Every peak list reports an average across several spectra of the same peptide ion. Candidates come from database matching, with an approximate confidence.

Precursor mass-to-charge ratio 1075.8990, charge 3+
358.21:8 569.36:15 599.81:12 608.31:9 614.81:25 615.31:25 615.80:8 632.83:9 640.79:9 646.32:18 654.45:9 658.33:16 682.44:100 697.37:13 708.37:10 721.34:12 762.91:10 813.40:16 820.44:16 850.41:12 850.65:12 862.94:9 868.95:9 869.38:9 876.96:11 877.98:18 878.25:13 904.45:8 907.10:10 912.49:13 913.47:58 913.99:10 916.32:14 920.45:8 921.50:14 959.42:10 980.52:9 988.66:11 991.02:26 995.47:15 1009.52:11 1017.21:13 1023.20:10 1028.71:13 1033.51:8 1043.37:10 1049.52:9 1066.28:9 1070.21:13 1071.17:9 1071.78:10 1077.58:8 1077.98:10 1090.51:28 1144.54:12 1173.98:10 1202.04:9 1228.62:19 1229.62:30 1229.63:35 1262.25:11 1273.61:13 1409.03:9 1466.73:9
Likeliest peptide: LVITGVVPC(+57.02)NTGSLIDIASSPAFPNADVELR, low, 60% or none of these, low, 40%
Fragment assignments: 682.44 = b7+; 913.47 = y8+; 615.31 = y11++ iso1; 614.81 = y11++; 1228.62 = y11+; 658.33 = y12++; 921.50 = b9-H2O+; 1070.21 = p-NH3+++; 654.45 = a7+; 615.80 = y11++ iso2

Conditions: Sampled organism(s): Zea mays. Fragmentation by CID.